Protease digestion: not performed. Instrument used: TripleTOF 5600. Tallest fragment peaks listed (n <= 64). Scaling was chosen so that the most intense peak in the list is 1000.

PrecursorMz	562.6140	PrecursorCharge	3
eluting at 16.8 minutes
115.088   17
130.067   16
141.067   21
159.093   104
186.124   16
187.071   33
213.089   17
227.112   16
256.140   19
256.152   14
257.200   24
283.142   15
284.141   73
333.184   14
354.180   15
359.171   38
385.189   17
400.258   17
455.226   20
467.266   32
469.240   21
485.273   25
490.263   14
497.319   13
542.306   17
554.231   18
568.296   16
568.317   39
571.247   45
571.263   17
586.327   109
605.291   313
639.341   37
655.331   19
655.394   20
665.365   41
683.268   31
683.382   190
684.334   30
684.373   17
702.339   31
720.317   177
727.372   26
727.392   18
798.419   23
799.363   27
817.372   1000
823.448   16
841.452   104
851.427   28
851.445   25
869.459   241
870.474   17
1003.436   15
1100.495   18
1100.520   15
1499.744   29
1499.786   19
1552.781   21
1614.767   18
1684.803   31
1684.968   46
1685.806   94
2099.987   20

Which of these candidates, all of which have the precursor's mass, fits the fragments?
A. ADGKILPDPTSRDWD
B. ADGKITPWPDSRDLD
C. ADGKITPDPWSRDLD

Answer: B
Matches among the b and y ions: 5 for A, 13 for B and 10 for C.

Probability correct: 99%
Ion assignments: 159.093 = imm(W); 186.124 = int. GK; 187.071 = b2; 213.089 = int. PD; 284.141 = int. PW; 333.184 = b7-H2O++; 354.180 = b4-H2O; 359.171 = int. DSR; 385.189 = int. TPW; 400.258 = int. GKIT; 467.266 = b5-H2O; 485.273 = b5; 568.317 = b6-H2O; 571.247 = int. PDSRD; 586.327 = b6; 605.291 = y5; 665.365 = b7-H2O; 683.382 = b7; 684.334 = int. PDSRDL; 720.317 = y6; 799.363 = y7-H2O; 817.372 = y7; 851.445 = b8-H2O; 869.459 = b8; 1003.436 = y8; 1100.495 = y9; 1499.744 = y13; 1552.781 = b14; 1614.767 = y14; 1685.806 = parent